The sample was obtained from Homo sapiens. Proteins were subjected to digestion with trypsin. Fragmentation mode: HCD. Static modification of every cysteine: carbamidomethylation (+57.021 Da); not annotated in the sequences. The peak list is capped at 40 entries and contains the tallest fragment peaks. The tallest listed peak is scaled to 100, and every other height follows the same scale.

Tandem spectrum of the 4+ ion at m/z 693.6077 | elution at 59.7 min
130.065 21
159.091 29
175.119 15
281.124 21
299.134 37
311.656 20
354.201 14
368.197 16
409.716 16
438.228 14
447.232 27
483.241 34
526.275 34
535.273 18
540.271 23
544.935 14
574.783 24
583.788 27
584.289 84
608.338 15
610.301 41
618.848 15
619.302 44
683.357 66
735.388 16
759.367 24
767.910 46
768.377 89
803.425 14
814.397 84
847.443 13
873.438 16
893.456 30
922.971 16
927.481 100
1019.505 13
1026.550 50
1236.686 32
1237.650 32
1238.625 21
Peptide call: GSRPHSLTGWSAPSNPLVIMVTGNHR (confidence 0.99)
Modifications: none
Matched intensity: 81%
Source protein: Killer cell immunoglobulin-like receptor 3DL2 (KIR3DL2, P43630)
Protein positions: 97-122
Residues whose order the peaks leave open: G1-H5, T8-G9, P13-N15, G23-H25
Interpreted peaks:
927.481 → y8
584.289 → y5
814.397 → y7
683.357 → y6
1026.550 → y9
767.910 → y14^2
619.302 → b12^2
610.301 → b12-H2O^2
299.134 → int(PSN)
483.241 → y4
1236.686 → y11
893.456 → b9
159.091 → immonium W
447.232 → b9^2
583.788 → b11^2
759.367 → b15-H2O^2
574.783 → b11-H2O^2
540.271 → b10^2
281.124 → int(PSN-H2O)
311.656 → b6^2
535.273 → b5
873.438 → b17^2
409.716 → b8-H2O^2
922.971 → b18^2
368.197 → b7^2
735.388 → b7
618.848 → y11^2
608.338 → int(PSNPLV)
175.119 → y1
803.425 → y15^2
438.228 → b9-H2O^2
544.935 → b16^3